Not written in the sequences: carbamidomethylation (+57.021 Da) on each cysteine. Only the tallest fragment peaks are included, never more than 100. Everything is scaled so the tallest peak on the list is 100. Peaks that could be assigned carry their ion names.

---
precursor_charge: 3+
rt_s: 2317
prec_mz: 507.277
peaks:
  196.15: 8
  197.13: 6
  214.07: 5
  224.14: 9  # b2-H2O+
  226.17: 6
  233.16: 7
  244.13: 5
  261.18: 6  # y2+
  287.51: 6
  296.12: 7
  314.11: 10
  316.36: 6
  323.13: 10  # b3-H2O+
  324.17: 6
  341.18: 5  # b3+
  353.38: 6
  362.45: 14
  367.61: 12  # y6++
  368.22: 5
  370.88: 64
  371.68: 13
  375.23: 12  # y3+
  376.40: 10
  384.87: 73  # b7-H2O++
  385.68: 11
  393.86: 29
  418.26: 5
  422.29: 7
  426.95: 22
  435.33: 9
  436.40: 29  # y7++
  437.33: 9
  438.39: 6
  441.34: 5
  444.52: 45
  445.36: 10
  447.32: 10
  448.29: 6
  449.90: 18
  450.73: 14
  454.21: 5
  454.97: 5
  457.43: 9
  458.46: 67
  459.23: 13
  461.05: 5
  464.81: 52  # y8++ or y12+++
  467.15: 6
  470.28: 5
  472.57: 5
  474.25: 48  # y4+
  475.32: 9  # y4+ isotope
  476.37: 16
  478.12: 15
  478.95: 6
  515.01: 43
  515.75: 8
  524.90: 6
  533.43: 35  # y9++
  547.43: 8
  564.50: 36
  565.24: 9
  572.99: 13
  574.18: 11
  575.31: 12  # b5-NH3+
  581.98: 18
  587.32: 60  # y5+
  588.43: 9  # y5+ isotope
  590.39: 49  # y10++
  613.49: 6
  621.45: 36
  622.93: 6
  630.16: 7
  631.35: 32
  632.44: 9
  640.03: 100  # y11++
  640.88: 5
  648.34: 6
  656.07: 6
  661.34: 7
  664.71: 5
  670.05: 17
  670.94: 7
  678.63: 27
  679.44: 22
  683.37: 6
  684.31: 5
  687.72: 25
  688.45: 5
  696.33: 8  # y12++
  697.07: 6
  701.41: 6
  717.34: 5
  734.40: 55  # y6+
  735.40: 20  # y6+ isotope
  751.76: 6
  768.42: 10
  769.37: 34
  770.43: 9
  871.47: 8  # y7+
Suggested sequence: QLVNHGHFLVNNK
Probability: 99%
Runners-up: n/a
Chemical formula: C68H106N22O18
Monoisotopic mass: 1518.8055 Da
Bonds covered: 10 of 12
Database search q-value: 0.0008
Protein's organism: Mesomycoplasma hyopneumoniae
Observed mass: 1518.809 Da

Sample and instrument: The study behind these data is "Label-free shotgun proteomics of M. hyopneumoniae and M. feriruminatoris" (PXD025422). Species listed for the study: Mesomycoplasma hyopneumoniae 232 and Mycoplasma feriruminatoris. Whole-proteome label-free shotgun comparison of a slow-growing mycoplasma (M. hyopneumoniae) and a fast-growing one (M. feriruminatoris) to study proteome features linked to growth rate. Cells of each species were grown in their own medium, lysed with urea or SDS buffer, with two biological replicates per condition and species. Sample details: strain: 232; material: cells; medium: Hayflick medium without glucose with 0.5% sodium pyruvate; time: 48 h growth. The digesting enzyme was trypsin. MS2 spectra: CID, acquired on LTQ Orbitrap Velos. The fragment scans are low resolution (about ±0.5 m/z).